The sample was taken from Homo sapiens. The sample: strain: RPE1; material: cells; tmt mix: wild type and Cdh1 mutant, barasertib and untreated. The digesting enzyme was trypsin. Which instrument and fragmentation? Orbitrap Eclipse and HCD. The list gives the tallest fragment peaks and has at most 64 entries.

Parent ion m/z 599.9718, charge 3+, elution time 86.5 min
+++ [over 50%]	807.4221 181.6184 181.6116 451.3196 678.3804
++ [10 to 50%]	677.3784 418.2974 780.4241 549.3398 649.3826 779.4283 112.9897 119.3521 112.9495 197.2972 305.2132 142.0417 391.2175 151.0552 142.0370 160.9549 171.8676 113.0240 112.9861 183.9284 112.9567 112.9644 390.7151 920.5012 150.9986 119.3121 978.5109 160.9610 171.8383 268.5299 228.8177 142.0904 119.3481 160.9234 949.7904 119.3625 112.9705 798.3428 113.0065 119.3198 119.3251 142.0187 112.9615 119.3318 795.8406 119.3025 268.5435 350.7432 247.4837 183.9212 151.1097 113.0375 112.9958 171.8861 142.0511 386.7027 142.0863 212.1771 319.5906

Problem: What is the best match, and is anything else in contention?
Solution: (tmtpro)-LMEEIMS(ph)EK(tmtpro)
ID confidence: 99%

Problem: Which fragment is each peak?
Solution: tag ion = 305.21, y4-H3PO4^2+ = 390.72, b1 = 418.30, y1 = 451.32, b2 = 549.34, y3-H3PO4 = 649.38, b3 = 678.38, a4 = 779.43, y4-H3PO4 = 780.42, b4 = 807.42, b5 = 920.50

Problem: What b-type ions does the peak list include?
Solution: b1, b2, b3, b4 and b5.

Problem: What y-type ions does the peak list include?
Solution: y1.

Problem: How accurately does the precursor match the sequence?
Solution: The deviation from the calculated m/z of 599.9723 is -0.8 ppm.

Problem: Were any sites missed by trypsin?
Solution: No, none.